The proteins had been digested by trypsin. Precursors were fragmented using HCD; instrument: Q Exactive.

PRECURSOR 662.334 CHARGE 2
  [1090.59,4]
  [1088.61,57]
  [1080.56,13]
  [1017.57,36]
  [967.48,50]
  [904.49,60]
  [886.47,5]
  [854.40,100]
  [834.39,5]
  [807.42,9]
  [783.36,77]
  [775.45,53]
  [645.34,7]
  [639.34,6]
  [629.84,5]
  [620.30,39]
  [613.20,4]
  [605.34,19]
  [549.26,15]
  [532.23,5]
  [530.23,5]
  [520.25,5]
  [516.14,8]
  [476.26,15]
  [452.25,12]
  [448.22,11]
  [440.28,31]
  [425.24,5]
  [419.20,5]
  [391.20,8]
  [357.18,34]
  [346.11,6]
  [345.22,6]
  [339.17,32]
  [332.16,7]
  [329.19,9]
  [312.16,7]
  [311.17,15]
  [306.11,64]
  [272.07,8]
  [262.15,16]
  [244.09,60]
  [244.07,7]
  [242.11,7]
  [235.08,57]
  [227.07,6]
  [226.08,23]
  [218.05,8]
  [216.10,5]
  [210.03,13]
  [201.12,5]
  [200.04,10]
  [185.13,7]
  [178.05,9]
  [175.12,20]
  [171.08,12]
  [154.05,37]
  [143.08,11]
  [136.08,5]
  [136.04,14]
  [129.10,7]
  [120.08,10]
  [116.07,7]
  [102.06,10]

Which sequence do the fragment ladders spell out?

The precursor is at m/z 662.334, its charge is 2+, and its neutral mass is 1322.653 Da.

The y series goes from the C-terminus, and its starting value is water plus a proton (19.018):
y1 175.12: +156.10 = R
y2 262.15: +87.03 = S
y3 391.20: +129.05 = E
y4 448.22: +57.02 = G
y5 549.26: +101.04 = T
y6 620.30: +71.04 = A
y7 783.36: +163.06 = Y
y8 854.40: +71.04 = A
y9 967.48: +113.08 = L/I
y10 1080.56: +113.08 = L/I
Delta mass, final y ion to intact peptide (MH+): 243.10 = a gap that could be D + Q, or E + N, or G + W

b ions, from the N-terminus, starting at a proton (1.007):
b2 244.09: +243.08 = a gap that could be D + Q, or E + N, or G + W
b3 357.18: +113.09 = L/I

Result: <243.08>LLAYATGESR, incomplete where a mass is shown. L is written for L/I.

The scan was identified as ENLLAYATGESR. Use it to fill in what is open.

EN accounts for the 243.08 gap (calc. 243.086).
Calculated mass 1322.647 Da; observed 1322.653 Da.

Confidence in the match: 90%
Matched peaks: y8 854.40, y7 783.36, b2 244.09, y9 967.48, y6 620.30, b3 357.18, b3-H2O 339.17, b2-H2O 226.08, y1 175.12, y2 262.15, y5 549.26, y10 1080.56, b4-H2O 452.25, y4 448.22, a1 102.06, y3 391.20, internal LA 185.13, b2-NH3 227.07, y5-NH3 532.23, a2 216.10, immonium Y 136.08